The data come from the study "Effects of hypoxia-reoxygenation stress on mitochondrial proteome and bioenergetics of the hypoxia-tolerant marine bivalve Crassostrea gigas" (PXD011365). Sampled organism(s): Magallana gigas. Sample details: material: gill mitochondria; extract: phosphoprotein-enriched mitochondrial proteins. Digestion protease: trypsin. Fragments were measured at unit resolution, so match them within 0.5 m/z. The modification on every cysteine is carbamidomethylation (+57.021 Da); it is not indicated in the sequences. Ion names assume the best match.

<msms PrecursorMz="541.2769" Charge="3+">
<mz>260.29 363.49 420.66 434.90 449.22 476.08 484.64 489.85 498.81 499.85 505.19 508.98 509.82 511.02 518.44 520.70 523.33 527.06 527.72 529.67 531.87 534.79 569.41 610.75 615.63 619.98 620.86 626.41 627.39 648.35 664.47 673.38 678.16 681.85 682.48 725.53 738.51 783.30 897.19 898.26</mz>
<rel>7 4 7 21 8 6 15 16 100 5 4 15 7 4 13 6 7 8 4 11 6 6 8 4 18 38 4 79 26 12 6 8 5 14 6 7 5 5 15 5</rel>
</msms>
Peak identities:
m/z 260.29: y2
m/z 569.41: y5
m/z 626.41: y6
m/z 725.53: y7
m/z 363.49: y7(2+)
m/z 783.30: b7
m/z 897.19: b8
m/z 449.22: b8(2+)
m/z 498.81: b9(2+)
m/z 527.06: b10(2+)
m/z 681.85: b13(2+)
m/z 738.51: b14(2+)
m/z 489.85: b9-18(2+)
m/z 518.44: b10-18(2+)
m/z 627.39: y6 isotope
m/z 898.26: b8 isotope
Best hit: HNEETGDNVGPLVLK 99%
Error: -1.2 ppm | Matched intensity: 59% | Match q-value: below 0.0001 | Protein: CDGSH iron-sulfur domain-containing protein 2 homologue (CGI_10021849, K1RGS5) | Location: 113-127 | Neutral mass: 1620.809 Da | Order not shown by the fragments: H1-D7, P11-V13